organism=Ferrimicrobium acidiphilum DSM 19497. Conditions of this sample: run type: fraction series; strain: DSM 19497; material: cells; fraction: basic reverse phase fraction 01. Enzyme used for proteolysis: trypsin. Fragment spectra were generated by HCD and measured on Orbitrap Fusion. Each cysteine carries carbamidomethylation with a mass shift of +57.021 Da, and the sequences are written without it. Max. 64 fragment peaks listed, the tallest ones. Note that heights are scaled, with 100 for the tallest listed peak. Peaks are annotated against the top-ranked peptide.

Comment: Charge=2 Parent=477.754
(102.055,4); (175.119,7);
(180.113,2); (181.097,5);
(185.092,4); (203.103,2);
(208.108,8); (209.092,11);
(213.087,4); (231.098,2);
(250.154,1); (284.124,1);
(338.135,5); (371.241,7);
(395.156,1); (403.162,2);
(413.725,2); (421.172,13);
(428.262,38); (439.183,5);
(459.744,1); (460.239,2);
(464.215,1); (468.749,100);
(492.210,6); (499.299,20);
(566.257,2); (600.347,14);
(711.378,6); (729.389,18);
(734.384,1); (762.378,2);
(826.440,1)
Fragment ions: 175.119 = y1 | 371.241 = y3 | 428.262 = y4 | 499.299 = y5 | 250.154 = y5 2+ | 600.347 = y6 | 729.389 = y7 | 826.440 = y8 | 413.725 = y8 2+ | 711.378 = y7-H2O | 208.108 = b2-H2O | 209.092 = b2-NH3 | 338.135 = b3-NH3 | 439.183 = b4-NH3 | 566.257 = b6-H2O | 762.378 = b8-H2O | 468.749 = precursor-H2O 2+ | 203.103 = internal ET-CO | 213.087 = internal ET-H2O | 231.098 = internal ET | 102.055 = imm E
Proposed peptides:
* QPETAGPVR	very high, 99%
Calculated mass: 953.4930 Da; Protein: ATP synthase subunit c (atpE, A0A0D8FYN3); Species: Ferrimicrobium acidiphilum; Order taken from the database: P7-V8